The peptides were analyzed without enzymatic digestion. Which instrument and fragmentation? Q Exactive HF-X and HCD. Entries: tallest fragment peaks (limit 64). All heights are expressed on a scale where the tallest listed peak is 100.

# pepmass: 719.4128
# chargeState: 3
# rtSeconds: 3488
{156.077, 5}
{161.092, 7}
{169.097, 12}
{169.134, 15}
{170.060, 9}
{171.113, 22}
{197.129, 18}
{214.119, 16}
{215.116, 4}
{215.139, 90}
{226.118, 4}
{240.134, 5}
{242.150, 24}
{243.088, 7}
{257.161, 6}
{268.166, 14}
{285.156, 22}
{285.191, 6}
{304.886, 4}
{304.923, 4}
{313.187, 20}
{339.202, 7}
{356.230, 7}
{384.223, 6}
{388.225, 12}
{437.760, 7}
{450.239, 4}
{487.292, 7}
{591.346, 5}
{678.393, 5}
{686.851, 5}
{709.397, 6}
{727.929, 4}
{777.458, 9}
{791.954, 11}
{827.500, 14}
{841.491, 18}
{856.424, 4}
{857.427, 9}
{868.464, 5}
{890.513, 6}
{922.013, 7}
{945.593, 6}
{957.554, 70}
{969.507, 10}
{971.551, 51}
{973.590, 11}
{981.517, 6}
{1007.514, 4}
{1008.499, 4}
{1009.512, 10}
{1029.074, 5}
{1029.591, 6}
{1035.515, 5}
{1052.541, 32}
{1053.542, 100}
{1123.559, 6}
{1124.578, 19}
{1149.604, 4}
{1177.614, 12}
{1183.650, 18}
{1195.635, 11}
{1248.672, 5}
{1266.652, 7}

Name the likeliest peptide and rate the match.
1) VPVERPVPVPVERQVPYPV (prob. 0.99)

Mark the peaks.
215.14 y2, 1183.65 y10, 1029.07 y18(2+), 197.13 b2, 678.39 b6, 777.46 b7, 437.76 b8(2+), 973.59 b9, 487.29 b9(2+), 727.93 b13(2+), 791.95 b14(2+), 841.49 b15(2+), 971.55 b17(2+), 969.51 y8-18, 922.01 y16-18(2+), 169.13 a2, 945.59 a9, 709.40 internal PVERQV